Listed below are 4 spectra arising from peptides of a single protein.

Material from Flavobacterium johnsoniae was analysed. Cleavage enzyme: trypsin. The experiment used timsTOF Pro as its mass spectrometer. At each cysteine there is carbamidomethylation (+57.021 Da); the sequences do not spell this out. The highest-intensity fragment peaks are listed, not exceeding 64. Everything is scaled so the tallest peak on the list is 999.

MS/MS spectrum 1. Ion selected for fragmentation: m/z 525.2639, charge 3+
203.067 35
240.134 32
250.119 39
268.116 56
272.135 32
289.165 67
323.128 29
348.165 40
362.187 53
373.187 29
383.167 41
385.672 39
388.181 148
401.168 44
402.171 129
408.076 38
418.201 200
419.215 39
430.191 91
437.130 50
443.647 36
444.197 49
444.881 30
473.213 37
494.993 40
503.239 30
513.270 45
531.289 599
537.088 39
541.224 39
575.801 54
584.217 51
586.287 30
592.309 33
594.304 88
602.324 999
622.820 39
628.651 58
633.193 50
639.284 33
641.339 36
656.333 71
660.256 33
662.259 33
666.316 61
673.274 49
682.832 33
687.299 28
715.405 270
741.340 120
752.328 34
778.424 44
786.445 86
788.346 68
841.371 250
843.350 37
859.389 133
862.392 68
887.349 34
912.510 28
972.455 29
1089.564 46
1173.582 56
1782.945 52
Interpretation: TTNAPTSDALALENR (prob. 99%)
Assignments: internal-SD = 203.07; y2-NH3 = 272.14; y2 = 289.17; b4 = 388.18; internal-PTSD = 401.17; y3 = 418.20; y4-H2O = 513.27; y4 = 531.29; b6 = 586.29; y5 = 602.32; y6 = 715.41; y7 = 786.45; b8 = 788.35; b9-H2O = 841.37; b9 = 859.39; b10 = 972.46; y10 = 1089.56

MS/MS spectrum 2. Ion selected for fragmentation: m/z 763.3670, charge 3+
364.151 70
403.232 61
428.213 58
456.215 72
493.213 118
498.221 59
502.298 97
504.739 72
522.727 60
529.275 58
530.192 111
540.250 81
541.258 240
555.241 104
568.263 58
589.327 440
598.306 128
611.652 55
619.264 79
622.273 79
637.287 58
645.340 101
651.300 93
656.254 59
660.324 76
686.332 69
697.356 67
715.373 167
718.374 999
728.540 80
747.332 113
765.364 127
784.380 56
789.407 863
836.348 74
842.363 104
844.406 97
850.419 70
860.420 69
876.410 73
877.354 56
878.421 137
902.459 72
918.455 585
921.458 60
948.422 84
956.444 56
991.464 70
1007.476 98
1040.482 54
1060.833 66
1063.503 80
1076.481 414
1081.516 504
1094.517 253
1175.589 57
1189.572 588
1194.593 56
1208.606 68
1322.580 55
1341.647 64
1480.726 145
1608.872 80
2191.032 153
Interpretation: IQSSIDAYESLYEAESVNAAK (prob. 99%)
Assignments: internal-AYE = 364.15; y4 = 403.23; y5 = 502.30; y10++ = 541.26; y6 = 589.33; b7-H2O = 697.36; b7 = 715.37; y7 = 718.37; y8 = 789.41; b8-H2O = 860.42; b8 = 878.42; y9 = 918.46; b9 = 1007.48; y10-H2O = 1063.50; b10-H2O = 1076.48; y10 = 1081.52; b10 = 1094.52; b11-H2O = 1189.57; y11 = 1194.59

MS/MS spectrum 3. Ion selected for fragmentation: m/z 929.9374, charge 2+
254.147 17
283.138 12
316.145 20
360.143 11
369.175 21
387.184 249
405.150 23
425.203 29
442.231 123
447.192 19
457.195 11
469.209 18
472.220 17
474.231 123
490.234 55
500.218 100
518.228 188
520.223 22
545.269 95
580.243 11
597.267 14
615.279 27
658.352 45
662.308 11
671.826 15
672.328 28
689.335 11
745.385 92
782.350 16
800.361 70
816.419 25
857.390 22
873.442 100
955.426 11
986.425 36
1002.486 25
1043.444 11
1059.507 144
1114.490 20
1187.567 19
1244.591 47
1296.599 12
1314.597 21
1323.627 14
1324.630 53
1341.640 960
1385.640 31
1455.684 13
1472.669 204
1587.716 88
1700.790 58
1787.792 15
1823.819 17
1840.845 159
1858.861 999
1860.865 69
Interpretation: ASIDMPGQGEGASLASPDR (prob. 99%)
Assignments: b3-H2O = 254.15; internal-PGQ = 283.14; b4-H2O = 369.18; b4 = 387.18; internal-SIDM = 447.19; y4 = 474.23; a5 = 490.23; b5-H2O = 500.22; b5 = 518.23; y5 = 545.27; b6-H2O = 597.27; b6 = 615.28; y6 = 658.35; y7 = 745.39; b8-H2O = 782.35; b8 = 800.36; y8 = 816.42; b9 = 857.39; y9 = 873.44; b10 = 986.43; y10 = 1002.49; b11 = 1043.44; y11 = 1059.51; b12 = 1114.49; y12 = 1187.57; y13 = 1244.59; b14-H2O = 1296.60; b14 = 1314.60; y14-H2O = 1323.63; y14 = 1341.64; b15 = 1385.64; b16 = 1472.67; y16 = 1587.72; y17 = 1700.79; precursor = 1858.86

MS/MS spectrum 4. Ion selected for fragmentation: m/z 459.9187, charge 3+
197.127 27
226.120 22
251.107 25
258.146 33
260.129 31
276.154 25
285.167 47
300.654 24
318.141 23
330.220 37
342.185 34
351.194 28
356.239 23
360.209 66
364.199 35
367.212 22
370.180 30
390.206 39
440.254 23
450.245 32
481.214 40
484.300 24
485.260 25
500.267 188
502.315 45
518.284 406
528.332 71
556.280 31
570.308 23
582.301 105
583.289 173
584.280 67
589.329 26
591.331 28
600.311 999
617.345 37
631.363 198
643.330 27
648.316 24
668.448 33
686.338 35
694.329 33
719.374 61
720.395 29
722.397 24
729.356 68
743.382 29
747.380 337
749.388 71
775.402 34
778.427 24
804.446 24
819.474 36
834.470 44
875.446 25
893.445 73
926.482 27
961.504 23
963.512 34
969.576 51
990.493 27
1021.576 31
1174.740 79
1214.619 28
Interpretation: QRVTDFIELEK (prob. 99%)
Assignments: y2-H2O = 258.15; y2 = 276.15; b2 = 285.17; b5++ = 300.65; a3 = 356.24; b3-NH3 = 367.21; internal-IELE = 485.26; y4-H2O = 500.27; y4 = 518.28; b5-H2O = 582.30; b5-NH3 = 583.29; b5 = 600.31; y5 = 631.36; b6-H2O = 729.36; b6 = 747.38; y6 = 778.43; y7-H2O = 875.45; y7 = 893.45; b10-NH3 = 1214.62

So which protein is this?
Outer membrane protein TolC (SAMN05444388_102476, A0A1M5JCZ8).

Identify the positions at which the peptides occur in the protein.
ASIDMPGQGEGASLASPDR (80-98), IQSSIDAYESLYEAESVNAAK (116-136), QRVTDFIELEK (171-181), TTNAPTSDALALENR (242-256).

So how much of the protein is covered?
15% coverage, from 66 of 439 residues.